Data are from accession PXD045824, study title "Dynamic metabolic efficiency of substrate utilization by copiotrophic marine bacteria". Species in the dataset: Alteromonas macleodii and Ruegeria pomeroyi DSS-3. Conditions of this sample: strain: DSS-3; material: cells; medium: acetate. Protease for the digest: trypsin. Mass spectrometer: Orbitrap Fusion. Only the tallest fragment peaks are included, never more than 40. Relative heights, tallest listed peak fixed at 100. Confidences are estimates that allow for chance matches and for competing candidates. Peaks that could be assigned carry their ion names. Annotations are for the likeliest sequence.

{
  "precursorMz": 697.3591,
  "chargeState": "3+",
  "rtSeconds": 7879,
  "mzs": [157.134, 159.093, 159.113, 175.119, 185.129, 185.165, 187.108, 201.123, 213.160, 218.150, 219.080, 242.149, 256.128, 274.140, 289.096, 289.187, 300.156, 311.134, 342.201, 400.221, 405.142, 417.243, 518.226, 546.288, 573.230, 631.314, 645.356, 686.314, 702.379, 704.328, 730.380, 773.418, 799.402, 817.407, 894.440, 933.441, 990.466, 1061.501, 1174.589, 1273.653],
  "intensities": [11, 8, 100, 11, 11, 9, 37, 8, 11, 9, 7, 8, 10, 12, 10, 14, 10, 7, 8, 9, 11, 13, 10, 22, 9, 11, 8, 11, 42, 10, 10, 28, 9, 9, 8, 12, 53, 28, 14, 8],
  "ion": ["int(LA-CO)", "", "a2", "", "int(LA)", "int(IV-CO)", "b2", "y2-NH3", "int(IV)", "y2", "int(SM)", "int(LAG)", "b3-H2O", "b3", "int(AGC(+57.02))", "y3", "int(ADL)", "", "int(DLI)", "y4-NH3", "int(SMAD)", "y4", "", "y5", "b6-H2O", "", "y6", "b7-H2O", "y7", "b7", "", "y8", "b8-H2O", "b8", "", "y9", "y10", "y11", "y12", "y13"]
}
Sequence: SVSMADLIVLAGC(+57.02)AGVEQAAK (prob. 99%)
Mods: carbamidomethylation on C13
Precursor mass error: +0.3 ppm
Bond coverage: 15 of 20
Protein match: Catalase-peroxidase (katG, Q5LLG6)
Neutral mass: 2089.055 Da
Order not shown by the fragments: S1-V2, M4-L7, A20-K21